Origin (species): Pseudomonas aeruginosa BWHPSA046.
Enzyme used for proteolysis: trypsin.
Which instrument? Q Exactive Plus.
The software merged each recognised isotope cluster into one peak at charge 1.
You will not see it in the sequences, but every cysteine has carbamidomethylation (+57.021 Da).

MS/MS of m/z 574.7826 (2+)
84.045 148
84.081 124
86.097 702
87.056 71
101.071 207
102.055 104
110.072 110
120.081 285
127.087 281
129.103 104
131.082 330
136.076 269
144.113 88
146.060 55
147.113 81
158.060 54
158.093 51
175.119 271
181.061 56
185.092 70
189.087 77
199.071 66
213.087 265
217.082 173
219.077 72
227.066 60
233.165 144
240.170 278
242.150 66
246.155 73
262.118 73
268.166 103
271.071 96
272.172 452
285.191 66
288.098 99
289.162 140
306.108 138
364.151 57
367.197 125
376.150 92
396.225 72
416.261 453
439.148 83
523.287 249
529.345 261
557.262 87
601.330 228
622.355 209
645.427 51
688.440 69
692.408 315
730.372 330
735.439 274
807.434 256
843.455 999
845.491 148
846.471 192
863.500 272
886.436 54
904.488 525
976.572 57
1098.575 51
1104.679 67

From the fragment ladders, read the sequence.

From precursor m/z 574.7826 and charge 2+, the neutral mass comes to 1147.551 Da.

y series read C-terminus first; origin at water plus a proton (19.018):
y1 175.119: +156.101 = R
y2 246.155: +71.036 = A
y4 416.261: +170.106 = a gap consistent with A + V, or G + L/I
y5 529.345: +113.084 = L/I
y6 692.408: +163.063 = Y
y7 807.434: +115.026 = D
y8 904.488: +97.054 = P
From the last y ion to the intact peptide (MH+): 244.07 = a gap consistent with D + E, or M(+15.99) + P

Partial sequence: {244.07}PDYL{170.106}AR. Read L as L or I.

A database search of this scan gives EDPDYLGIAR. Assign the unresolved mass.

244.07: ED, 244.070 by calculation
170.106: GI, 170.106 by calculation
Total: 1147.551 Da calculated, 1147.551 Da from the precursor.

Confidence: confident, 99%
Matched peaks: 84.045 imm. E-18 | 86.097 imm. L/I | 102.055 a1 | 136.076 imm. Y | 158.093 y1-17 | 175.119 y1 | 217.082 a2 | 227.066 b2-18 | 242.150 int. GIA | 246.155 y2 | 376.150 int. PDY | 416.261 y4 | 439.148 b4-18 | 529.345 y5 | 692.408 y6 | 807.434 y7 | 904.488 y8